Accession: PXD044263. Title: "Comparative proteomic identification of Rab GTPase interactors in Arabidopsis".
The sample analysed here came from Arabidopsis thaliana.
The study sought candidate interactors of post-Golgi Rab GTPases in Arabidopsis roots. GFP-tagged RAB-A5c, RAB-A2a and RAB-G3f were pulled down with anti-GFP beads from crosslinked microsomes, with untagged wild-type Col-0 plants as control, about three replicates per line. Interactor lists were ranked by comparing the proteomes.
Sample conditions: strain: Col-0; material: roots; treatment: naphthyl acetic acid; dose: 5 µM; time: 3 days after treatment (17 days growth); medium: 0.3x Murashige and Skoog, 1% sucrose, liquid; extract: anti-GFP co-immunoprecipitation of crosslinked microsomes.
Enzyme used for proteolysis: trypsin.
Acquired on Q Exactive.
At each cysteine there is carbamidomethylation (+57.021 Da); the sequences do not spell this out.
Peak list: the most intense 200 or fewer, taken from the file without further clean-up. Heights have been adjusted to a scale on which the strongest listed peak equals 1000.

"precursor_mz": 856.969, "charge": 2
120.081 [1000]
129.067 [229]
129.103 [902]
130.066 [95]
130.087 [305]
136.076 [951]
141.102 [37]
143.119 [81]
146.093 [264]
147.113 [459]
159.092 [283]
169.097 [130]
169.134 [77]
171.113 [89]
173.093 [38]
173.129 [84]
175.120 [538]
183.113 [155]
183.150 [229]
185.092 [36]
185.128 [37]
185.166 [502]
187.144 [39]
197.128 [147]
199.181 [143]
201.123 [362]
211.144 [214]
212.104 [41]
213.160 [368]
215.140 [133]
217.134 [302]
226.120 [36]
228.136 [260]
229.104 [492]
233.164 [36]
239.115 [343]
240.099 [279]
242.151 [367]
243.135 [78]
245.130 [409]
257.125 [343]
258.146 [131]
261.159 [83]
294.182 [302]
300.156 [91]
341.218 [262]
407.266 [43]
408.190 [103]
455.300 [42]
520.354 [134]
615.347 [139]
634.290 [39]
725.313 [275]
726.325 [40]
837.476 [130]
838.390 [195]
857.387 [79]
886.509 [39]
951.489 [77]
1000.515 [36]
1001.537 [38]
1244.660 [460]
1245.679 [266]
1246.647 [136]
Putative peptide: VLQQPFYTTDLLFK 0.99
Cleavages seen: 8 of 13; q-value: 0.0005; Neutral mass: 1711.923 Da; Order taken from the database: V1-L2, P5-Y7, T8-D10
Ion assignments: y_1 +K (147.113), y_2 +F (294.182), y_3 +L (407.266), y_4 +L (520.354), y_7 +TTD (837.476), y_10 +PFY (1244.660), b_2 +VL (213.160), b_3 +Q (341.218), y_1-H2O (129.103), y_1-NH3 (130.087), a_2 (185.166), int PFY (408.190), int PFYTTD (725.313), Imm-F (120.081), Imm-Y (136.076)